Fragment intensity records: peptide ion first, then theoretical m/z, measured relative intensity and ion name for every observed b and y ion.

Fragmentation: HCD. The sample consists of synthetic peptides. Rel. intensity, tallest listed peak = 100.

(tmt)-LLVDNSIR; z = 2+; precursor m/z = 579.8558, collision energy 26
<p m="175.119" h="52.0"/> y1+
<p m="288.203" h="4.0"/> y2+
<p m="343.254" h="57.0"/> b1+
<p m="375.235" h="3.0"/> y3+
<p m="456.338" h="28.0"/> b2+
<p m="489.278" h="100.0"/> y4+
<p m="555.407" h="10.0"/> b3+
<p m="604.305" h="5.0"/> y5+
<p m="670.434" h="98.0"/> b4+
<p m="703.373" h="14.0"/> y6+
<p m="816.457" h="39.0"/> y7+
<p m="871.509" h="27.0"/> b6+
<p m="984.593" h="24.0"/> b7+

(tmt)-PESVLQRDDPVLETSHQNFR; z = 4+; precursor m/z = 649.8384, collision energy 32
<p m="175.119" h="10.5"/> y1+
<p m="351.178" h="21.1"/> y5++
<p m="394.694" h="10.5"/> y6++
<p m="436.230" h="10.5"/> y3+
<p m="445.217" h="10.5"/> y7++
<p m="564.289" h="31.6"/> y4+
<p m="566.281" h="5.3"/> y9++
<p m="635.335" h="100.0"/> b9++
<p m="642.366" h="10.5"/> b4+
<p m="664.341" h="36.8"/> y11++
<p m="683.862" h="15.8"/> b10++
<p m="701.348" h="21.1"/> y5+
<p m="733.396" h="57.9"/> b11++
<p m="788.380" h="10.5"/> y6+
<p m="789.938" h="21.1"/> b12++
<p m="854.459" h="21.1"/> b13++
<p m="889.427" h="10.5"/> y7+
<p m="948.499" h="5.3"/> b15++
<p m="1018.470" h="5.3"/> y8+

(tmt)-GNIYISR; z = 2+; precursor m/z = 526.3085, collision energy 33
<p m="175.119" h="100.0"/> y1+
<p m="262.151" h="12.0"/> y2+
<p m="287.192" h="8.0"/> b1+
<p m="375.235" h="5.0"/> y3+
<p m="401.235" h="21.0"/> b2+
<p m="514.319" h="84.0"/> b3+
<p m="538.298" h="12.0"/> y4+
<p m="677.382" h="71.0"/> b4+
<p m="765.425" h="5.0"/> y6+
<p m="790.466" h="31.0"/> b5+
<p m="877.498" h="20.0"/> b6+

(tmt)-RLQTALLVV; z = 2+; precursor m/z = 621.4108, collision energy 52
<p m="118.086" h="11.0"/> y1+
<p m="217.155" h="13.0"/> y2+
<p m="364.734" h="89.0"/> b4++
<p m="400.253" h="100.0"/> b5++
<p m="456.795" h="18.0"/> b6++
<p m="499.355" h="34.0"/> b2+
<p m="627.414" h="16.0"/> b3+
<p m="728.462" h="60.0"/> b4+
<p m="799.499" h="74.0"/> b5+
<p m="912.583" h="22.0"/> b6+

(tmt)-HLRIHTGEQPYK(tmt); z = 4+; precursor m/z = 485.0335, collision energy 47
<p m="184.118" h="2.0"/> b1++
<p m="296.191" h="8.0"/> b5+++
<p m="318.711" h="24.0"/> b3++
<p m="329.873" h="4.0"/> b6+++
<p m="348.880" h="9.0"/> b7+++
<p m="367.229" h="15.0"/> b1+
<p m="376.276" h="100.0"/> y1+
<p m="391.895" h="2.0"/> b8+++
<p m="443.782" h="27.0"/> b5++
<p m="480.313" h="7.0"/> b2+
<p m="494.306" h="5.0"/> b6++
<p m="522.817" h="19.0"/> b7++
<p m="539.339" h="61.0"/> y2+
<p m="587.338" h="19.0"/> b8++
<p m="636.392" h="30.0"/> y3+
<p m="651.367" h="5.0"/> b9++
<p m="749.498" h="2.0"/> b4+

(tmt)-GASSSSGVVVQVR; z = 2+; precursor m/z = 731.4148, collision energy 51
<p m="175.119" h="60.0"/> y1+
<p m="274.187" h="11.0"/> y2+
<p m="287.192" h="34.0"/> b1+
<p m="358.229" h="24.0"/> b2+
<p m="402.246" h="7.0"/> y3+
<p m="445.261" h="23.0"/> b3+
<p m="501.314" h="5.0"/> y4+
<p m="532.293" h="20.0"/> b4+
<p m="600.383" h="3.0"/> y5+
<p m="619.325" h="20.0"/> b5+
<p m="706.357" h="30.0"/> b6+
<p m="756.473" h="2.0"/> y7+
<p m="763.378" h="100.0"/> b7+
<p m="843.505" h="2.0"/> y8+
<p m="862.447" h="29.0"/> b8+
<p m="930.537" h="1.0"/> y9+
<p m="961.515" h="5.0"/> b9+

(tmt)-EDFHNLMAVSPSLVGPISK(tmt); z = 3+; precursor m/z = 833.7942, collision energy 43
<p m="359.213" h="2.0"/> b1+
<p m="376.276" h="10.0"/> y1+
<p m="379.687" h="37.0"/> b4++
<p m="436.709" h="100.0"/> b5++
<p m="463.308" h="23.0"/> y2+
<p m="474.240" h="25.0"/> b2+
<p m="493.251" h="38.0"/> b6++
<p m="558.771" h="7.0"/> b7++
<p m="576.392" h="3.0"/> y3+
<p m="594.289" h="6.0"/> b8++
<p m="621.308" h="22.0"/> b3+
<p m="673.445" h="10.0"/> y4+
<p m="730.466" h="16.0"/> y5+
<p m="758.367" h="8.0"/> b4+
<p m="829.534" h="4.0"/> y6+
<p m="872.410" h="7.0"/> b5+
<p m="985.494" h="4.0"/> b6+
<p m="1116.535" h="3.0"/> b7+
<p m="1126.703" h="1.0"/> y9+
<p m="1187.572" h="2.0"/> b8+

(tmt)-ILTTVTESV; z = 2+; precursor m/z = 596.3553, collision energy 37
<p m="118.086" h="19.0"/> y1+
<p m="205.118" h="49.0"/> y2+
<p m="343.254" h="26.0"/> b1+
<p m="456.338" h="25.0"/> b2+
<p m="557.386" h="37.0"/> b3+
<p m="658.434" h="100.0"/> b4+
<p m="757.502" h="48.0"/> b5+
<p m="858.550" h="25.0"/> b6+
<p m="987.592" h="10.0"/> b7+

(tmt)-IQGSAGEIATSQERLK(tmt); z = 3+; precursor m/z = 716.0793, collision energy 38
<p m="323.234" h="41.0"/> y3++
<p m="343.254" h="100.0"/> b1+
<p m="376.276" h="71.0"/> y1+
<p m="387.755" h="5.0"/> y4++
<p m="451.785" h="6.0"/> y5++
<p m="471.313" h="47.0"/> b2+
<p m="489.360" h="38.0"/> y2+
<p m="495.301" h="7.0"/> y6++
<p m="528.334" h="13.0"/> b3+
<p m="545.825" h="8.0"/> y7++
<p m="581.343" h="13.0"/> y8++
<p m="615.366" h="17.0"/> b4+
<p m="637.885" h="32.0"/> y9++
<p m="645.461" h="9.0"/> y3+
<p m="686.403" h="20.0"/> b5+
<p m="702.406" h="4.0"/> y10++
<p m="730.917" h="17.0"/> y11++
<p m="743.425" h="24.0"/> b6+
<p m="766.436" h="13.0"/> y12++
<p m="774.503" h="3.0"/> y4+
<p m="809.952" h="11.0"/> y13++
<p m="829.439" h="12.0"/> b14++
<p m="838.462" h="37.0"/> y14++
<p m="872.468" h="76.0"/> b7+
<p m="885.981" h="7.0"/> b15++
<p m="902.492" h="51.0"/> y15++
<p m="985.552" h="18.0"/> b8+
<p m="989.594" h="10.0"/> y6+
<p m="1056.589" h="11.0"/> b9+
<p m="1090.642" h="12.0"/> y7+
<p m="1157.636" h="3.0"/> b10+
<p m="1161.679" h="15.0"/> y8+
<p m="1244.668" h="1.0"/> b11+
<p m="1274.763" h="5.0"/> y9+
<p m="1403.806" h="2.0"/> y10+
<p m="1460.827" h="4.0"/> y11+
<p m="1675.918" h="1.0"/> y14+

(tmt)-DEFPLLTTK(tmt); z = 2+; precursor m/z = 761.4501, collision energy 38
<p m="345.197" h="45.0"/> b1+
<p m="376.276" h="34.0"/> y1+
<p m="451.300" h="2.0"/> y6++
<p m="474.240" h="100.0"/> b2+
<p m="477.323" h="31.0"/> y2+
<p m="524.834" h="1.0"/> y7++
<p m="578.371" h="46.0"/> y3+
<p m="621.308" h="72.0"/> b3+
<p m="691.455" h="28.0"/> y4+
<p m="718.361" h="14.0"/> b4+
<p m="804.539" h="10.0"/> y5+
<p m="831.445" h="31.0"/> b5+
<p m="901.592" h="76.0"/> y6+
<p m="944.529" h="20.0"/> b6+
<p m="1045.577" h="7.0"/> b7+
<p m="1048.660" h="15.0"/> y7+
<p m="1146.624" h="4.0"/> b8+
<p m="1177.703" h="8.0"/> y8+

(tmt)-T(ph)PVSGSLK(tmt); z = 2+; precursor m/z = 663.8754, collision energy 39
<p m="376.276" h="67.0"/> y1+
<p m="410.260" h="2.0"/> y6++
<p m="411.184" h="94.0"/> b1+
<p m="458.787" h="4.0"/> y7++
<p m="489.360" h="22.0"/> y2+
<p m="576.392" h="16.0"/> y3+
<p m="607.305" h="4.0"/> b3+
<p m="633.413" h="38.0"/> y4+
<p m="720.445" h="64.0"/> y5+
<p m="819.514" h="20.0"/> y6+
<p m="916.567" h="100.0"/> y7+

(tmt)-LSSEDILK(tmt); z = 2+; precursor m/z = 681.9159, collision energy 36
<p m="343.254" h="44.0"/> b1+
<p m="376.276" h="60.0"/> y1+
<p m="430.286" h="20.0"/> b2+
<p m="489.360" h="32.0"/> y2+
<p m="517.318" h="10.0"/> b3+
<p m="602.444" h="58.0"/> y3+
<p m="646.361" h="17.0"/> b4+
<p m="717.471" h="22.0"/> y4+
<p m="761.388" h="100.0"/> b5+
<p m="846.513" h="11.0"/> y5+
<p m="874.472" h="39.0"/> b6+
<p m="933.545" h="20.0"/> y6+
<p m="987.556" h="30.0"/> b7+
<p m="1020.577" h="58.0"/> y7+

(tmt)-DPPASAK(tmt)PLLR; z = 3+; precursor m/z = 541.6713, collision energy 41
<p m="175.119" h="39.0"/> y1+
<p m="288.203" h="3.0"/> y2+
<p m="345.197" h="100.0"/> b1+
<p m="428.303" h="2.0"/> y5++
<p m="442.250" h="16.0"/> b2+
<p m="463.821" h="2.0"/> y6++
<p m="498.340" h="17.0"/> y4+
<p m="507.337" h="5.0"/> y7++
<p m="542.856" h="5.0"/> y8++
<p m="563.337" h="32.0"/> b7++
<p m="591.382" h="52.0"/> y9++
<p m="610.340" h="6.0"/> b4+
<p m="611.863" h="2.0"/> b8++
<p m="639.908" h="89.0"/> y10++
<p m="668.405" h="10.0"/> b9++
<p m="697.372" h="4.0"/> b5+
<p m="724.948" h="5.0"/> b10++
<p m="768.409" h="3.0"/> b6+
<p m="855.598" h="2.0"/> y5+
<p m="926.635" h="2.0"/> y6+
<p m="1013.667" h="4.0"/> y7+
<p m="1084.704" h="6.0"/> y8+
<p m="1181.757" h="13.0"/> y9+